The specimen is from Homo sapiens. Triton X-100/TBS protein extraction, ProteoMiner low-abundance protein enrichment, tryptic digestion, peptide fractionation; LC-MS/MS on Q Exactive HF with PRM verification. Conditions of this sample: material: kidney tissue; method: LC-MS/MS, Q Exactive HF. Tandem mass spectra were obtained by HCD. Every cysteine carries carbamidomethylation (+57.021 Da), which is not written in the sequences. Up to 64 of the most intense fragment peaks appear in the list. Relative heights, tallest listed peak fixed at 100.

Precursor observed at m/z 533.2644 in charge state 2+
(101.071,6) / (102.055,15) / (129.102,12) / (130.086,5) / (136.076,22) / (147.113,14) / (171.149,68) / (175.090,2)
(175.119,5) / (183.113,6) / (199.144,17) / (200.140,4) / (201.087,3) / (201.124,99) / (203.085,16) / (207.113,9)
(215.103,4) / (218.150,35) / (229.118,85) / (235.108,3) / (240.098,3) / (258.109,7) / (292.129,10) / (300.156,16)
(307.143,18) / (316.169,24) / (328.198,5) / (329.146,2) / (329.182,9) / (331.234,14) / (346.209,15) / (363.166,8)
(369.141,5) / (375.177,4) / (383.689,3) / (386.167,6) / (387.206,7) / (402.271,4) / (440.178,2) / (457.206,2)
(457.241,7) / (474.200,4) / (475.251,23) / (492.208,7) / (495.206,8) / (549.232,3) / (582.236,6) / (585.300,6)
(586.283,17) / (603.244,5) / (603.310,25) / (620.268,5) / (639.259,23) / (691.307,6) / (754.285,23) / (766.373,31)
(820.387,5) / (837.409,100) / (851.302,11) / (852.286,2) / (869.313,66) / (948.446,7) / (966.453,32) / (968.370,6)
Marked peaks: 147.113 is y1 +K | 218.150 is y2 +A | 346.209 is y3 +Q | 475.251 is y4 +E | 603.310 is y5 +Q | 766.373 is y6 +Y | 383.689 is y6++ | 837.409 is y7 +A | 966.453 is y8 +E | 229.118 is b2 +VE | 300.156 is b3 +A | 129.102 is y1-H2O | 130.086 is y1-NH3 | 200.140 is y2-H2O | 328.198 is y3-H2O | 329.182 is y3-NH3 | 457.241 is y4-H2O | 585.300 is y5-H2O | 586.283 is y5-NH3 | 375.177 is y6-NH3++ | 820.387 is y7-NH3 | 948.446 is y8-H2O | 201.124 is a2 | 201.087 is int EA | 207.113 is int AY-CO | 235.108 is int AY | 240.098 is int QE-H2O | 258.109 is int QE | 292.129 is int YQ | 329.146 is int EQA | 363.166 is int AYQ | 386.167 is int QEQ | 457.206 is int QEQA | 492.208 is int EAYQ | 549.232 is int YQEQ | 101.071 is immonium Q | 102.055 is immonium E | 136.076 is immonium Y
Match: VEAYQEQAK 99%
Modifications: none | Formula: C46H72N12O17 | Backbone bonds with an ion: 8 of 8 | From protein: Methionine synthase (MTR, Q99707) | Protein positions: 173-181 | Order not shown by the fragments: none